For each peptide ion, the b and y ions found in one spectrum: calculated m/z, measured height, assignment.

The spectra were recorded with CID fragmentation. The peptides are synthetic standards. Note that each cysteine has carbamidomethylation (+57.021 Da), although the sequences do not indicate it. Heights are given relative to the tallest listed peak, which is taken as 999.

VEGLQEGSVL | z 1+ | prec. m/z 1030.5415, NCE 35
{286.1397, 1} [b3+],
{318.2024, 2} [y3+],
{375.2238, 2} [y4+],
{399.2238, 22} [b4+],
{504.2664, 54} [y5+],
{527.2824, 136} [b5+],
{632.3250, 128} [y6+],
{656.3250, 174} [b6+],
{713.3464, 117} [b7+],
{745.4091, 18} [y7+],
{800.3785, 322} [b8+],
{802.4305, 107} [y8+],
{899.4469, 999} [b9+],
{931.4731, 13} [y9+]

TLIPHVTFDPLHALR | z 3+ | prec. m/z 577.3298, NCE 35
{175.1190, 3} [y1+],
{215.1390, 77} [b2+],
{248.6532, 24} [y4++],
{281.6710, 1} [b5++],
{288.2030, 5} [y2+],
{305.1952, 3} [y5++],
{328.2231, 28} [b3+],
{331.2052, 1} [b6++],
{353.7216, 138} [y6++],
{359.2401, 20} [y3+],
{381.7291, 1} [b7++],
{411.2350, 5} [y7++],
{425.2758, 2} [b4+],
{455.2633, 1} [b8++],
{484.7693, 7} [y8++],
{496.2990, 52} [y4+],
{512.7767, 3} [b9++],
{535.2931, 30} [y9++],
{561.3031, 4} [b10++],
{562.3348, 9} [b5+],
{584.8273, 23} [y10++],
{609.3831, 9} [y5+],
{617.8452, 1} [b11++],
{653.3568, 37} [y11++],
{661.4032, 8} [b6+],
{701.8831, 999} [y12++],
{706.4359, 42} [y6+],
{758.4252, 119} [y13++],
{762.4509, 2} [b7+],
{778.4352, 3} [b14++],
{814.9672, 7} [y14++],
{821.4628, 11} [y7+],
{909.5193, 2} [b8+],
{968.5312, 7} [y8+],
{1024.5463, 47} [b9+],
{1069.5789, 19} [y9+],
{1121.5990, 1} [b10+],
{1168.6473, 15} [y10+],
{1234.6830, 4} [b11+],
{1305.7062, 1} [y11+]

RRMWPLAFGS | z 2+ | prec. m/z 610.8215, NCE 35
{310.1397, 57} [y3+],
{313.2095, 51} [b2+],
{364.1947, 82} [b5++],
{381.1768, 48} [y4+],
{420.7367, 230} [b6++],
{444.2500, 61} [b3+],
{456.2552, 350} [b7++],
{494.2609, 75} [y5+],
{529.7895, 433} [b8++],
{532.7709, 74} [y9++],
{558.3002, 999} [b9++],
{591.3137, 366} [y6+],
{630.3293, 102} [b4+],
{777.3930, 176} [y7+],
{840.4661, 56} [b6+],
{908.4335, 7} [y8+],
{911.5032, 58} [b7+],
{1058.5717, 6} [b8+],
{1064.5345, 49} [y9+],
{1115.5931, 17} [b9+]

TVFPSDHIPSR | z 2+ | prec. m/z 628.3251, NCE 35
{175.1190, 1} [y1+],
{201.1234, 41} [b2+],
{262.1510, 13} [y2+],
{305.1770, 4} [y5++],
{348.1918, 22} [b3+],
{359.2037, 167} [y3+],
{406.2065, 34} [y7++],
{445.2445, 9} [b4+],
{449.2269, 27} [b8++],
{454.7329, 490} [y8++],
{472.2878, 51} [y4+],
{528.2671, 999} [y9++],
{532.2766, 11} [b5+],
{541.2693, 21} [b10++],
{577.8013, 46} [y10++],
{609.3467, 88} [y5+],
{647.3035, 9} [b6+],
{724.3737, 26} [y6+],
{784.3624, 25} [b7+],
{811.4057, 38} [y7+],
{897.4465, 106} [b8+],
{908.4584, 302} [y8+],
{994.4993, 1} [b9+],
{1055.5269, 74} [y9+],
{1081.5312, 17} [b10+],
{1154.5953, 2} [y10+]

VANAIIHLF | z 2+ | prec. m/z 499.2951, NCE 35
{166.0863, 64} [y1+],
{171.1128, 188} [b2+],
{265.1603, 1} [y4++],
{279.1703, 125} [y2+],
{285.1557, 198} [b3+],
{321.7023, 1} [y5++],
{356.1928, 380} [b4+],
{357.2209, 50} [y6++],
{360.2136, 30} [b7++],
{414.2423, 267} [y7++],
{416.2292, 528} [y3+],
{449.7609, 29} [y8++],
{469.2769, 513} [b5+],
{529.3133, 999} [y4+],
{582.3610, 166} [b6+],
{642.3973, 715} [y5+],
{713.4344, 265} [y6+],
{719.4199, 203} [b7+],
{827.4774, 814} [y7+],
{832.5040, 174} [b8+],
{898.5145, 100} [y8+]

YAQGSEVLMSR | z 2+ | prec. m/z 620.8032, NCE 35
{175.1190, 5} [y1+],
{235.1077, 85} [b2+],
{262.1510, 158} [y2+],
{303.1756, 1} [y5++],
{363.1663, 151} [b3+],
{393.1915, 367} [y3+],
{411.2129, 5} [y7++],
{420.1878, 65} [b4+],
{439.7237, 1} [y8++],
{503.7529, 937} [y9++],
{506.2755, 399} [y4+],
{507.2198, 118} [b5+],
{539.2715, 88} [y10++],
{605.3439, 224} [y5+],
{636.2624, 57} [b6+],
{734.3865, 228} [y6+],
{735.3308, 200} [b7+],
{821.4186, 215} [y7+],
{848.4149, 183} [b8+],
{878.4400, 999} [y8+],
{979.4553, 132} [b9+],
{1006.4986, 243} [y9+],
{1066.4874, 28} [b10+],
{1077.5358, 38} [y10+]

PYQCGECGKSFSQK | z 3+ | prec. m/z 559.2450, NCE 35
{255.1396, 1} [y4++],
{261.1234, 209} [b2+],
{275.1714, 26} [y2+],
{362.2034, 46} [y3+],
{389.1819, 156} [b3+],
{391.2138, 28} [y7++],
{471.2291, 279} [y8++],
{509.2718, 51} [y4+],
{540.7155, 63} [b9++],
{564.2611, 23} [y10++],
{584.2315, 22} [b10++],
{596.3038, 205} [y5+],
{606.2341, 29} [b5+],
{644.2764, 620} [y11++],
{657.7657, 19} [b11++],
{701.2817, 20} [b12++],
{708.3057, 999} [y12++],
{724.3988, 21} [y6+],
{735.2767, 120} [b6+],
{765.3110, 90} [b13++],
{781.4203, 113} [y7+],
{789.8374, 825} [y13++],
{895.3073, 34} [b7+],
{941.4509, 35} [y8+],
{952.3287, 24} [b8+],
{1080.4237, 15} [b9+],
{1127.5150, 19} [y10+],
{1167.4558, 3} [b10+],
{1287.5457, 6} [y11+],
{1401.5562, 2} [b12+],
{1415.6042, 1} [y12+]

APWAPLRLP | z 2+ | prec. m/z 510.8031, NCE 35
{169.0972, 41} [b2+],
{229.1547, 39} [y2+],
{298.2000, 73} [y5++],
{355.1765, 215} [b3+],
{385.2558, 14} [y3+],
{396.7294, 62} [b7++],
{426.2136, 804} [b4+],
{453.2714, 113} [b8++],
{475.2845, 220} [y8++],
{498.3398, 82} [y4+],
{595.3926, 999} [y5+],
{636.3504, 38} [b6+],
{666.4297, 205} [y6+],
{792.4515, 35} [b7+],
{852.5090, 155} [y7+],
{905.5356, 88} [b8+]

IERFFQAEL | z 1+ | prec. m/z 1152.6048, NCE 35
{399.2350, 57} [b3+],
{460.2402, 4} [y4+],
{546.3035, 27} [b4+],
{607.3086, 11} [y5+],
{693.3719, 46} [b5+],
{754.3770, 5} [y6+],
{821.4304, 79} [b6+],
{892.4676, 137} [b7+],
{910.4781, 552} [y7+],
{1021.5101, 477} [b8+],
{1039.5208, 999} [y8+]

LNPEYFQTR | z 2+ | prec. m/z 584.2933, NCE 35
{175.1190, 1} [y1+],
{228.1343, 100} [b2+],
{276.1505, 10} [y4++],
{276.1666, 10} [y2+],
{325.1870, 2} [b3+],
{357.6821, 1} [y5++],
{404.2252, 15} [y3+],
{422.2034, 1} [y6++],
{454.2296, 10} [b4+],
{470.7298, 999} [y7++],
{527.7513, 22} [y8++],
{551.2936, 42} [y4+],
{617.2930, 15} [b5+],
{714.3569, 36} [y5+],
{764.3614, 7} [b6+],
{843.3995, 9} [y6+],
{892.4199, 6} [b7+],
{940.4523, 416} [y7+],
{993.4677, 3} [b8+],
{1054.4952, 2} [y8+]

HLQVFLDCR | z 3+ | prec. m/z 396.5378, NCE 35
{126.0788, 6} [b2++],
{168.0784, 3} [y2++],
{175.1190, 51} [y1+],
{190.1080, 5} [b3++],
{225.5919, 83} [y3++],
{239.6423, 88} [b4++],
{251.1503, 25} [b2+],
{282.1339, 329} [y4++],
{313.1765, 839} [b5++],
{335.1496, 70} [y2+],
{355.6682, 316} [y5++],
{369.7185, 714} [b6++],
{379.2088, 302} [b3+],
{405.2024, 21} [y6++],
{427.2320, 23} [b7++],
{450.1765, 755} [y3+],
{469.2317, 12} [y7++],
{478.2773, 812} [b4+],
{507.2473, 29} [b8++],
{525.7737, 10} [y8++],
{563.2606, 999} [y4+],
{625.3456, 425} [b5+],
{710.3290, 58} [y5+],
{738.4297, 29} [b6+],
{809.3975, 1} [y6+],
{853.4567, 1} [b7+]

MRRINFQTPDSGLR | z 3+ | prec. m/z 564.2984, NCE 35
{173.1159, 24} [y3++],
{175.1190, 99} [y1+],
{222.6286, 10} [b3++],
{274.1454, 14} [y5++],
{279.1707, 10} [b4++],
{288.1489, 21} [b2+],
{288.2030, 21} [y2+],
{322.6718, 50} [y6++],
{336.1921, 21} [b5++],
{345.2245, 16} [y3+],
{373.1956, 14} [y7++],
{409.7263, 42} [b6++],
{432.2565, 534} [y4+],
{437.2249, 39} [y8++],
{444.2500, 19} [b3+],
{473.7556, 59} [b7++],
{524.2795, 51} [b8++],
{547.2834, 294} [y5+],
{557.3340, 11} [b4+],
{572.8058, 11} [b9++],
{624.3226, 8} [y11++],
{630.3193, 999} [b10++],
{644.3362, 141} [y6+],
{671.3770, 19} [b5+],
{673.8353, 17} [b11++],
{702.3461, 181} [b12++],
{702.3731, 181} [y12++],
{745.3839, 180} [y7+],
{758.8881, 89} [b13++],
{780.4237, 10} [y13++],
{818.4454, 12} [b6+],
{873.4424, 26} [y8+],
{1020.5109, 6} [y9+],
{1047.5516, 2} [b8+],
{1134.5538, 2} [y10+],
{1247.6378, 4} [y11+]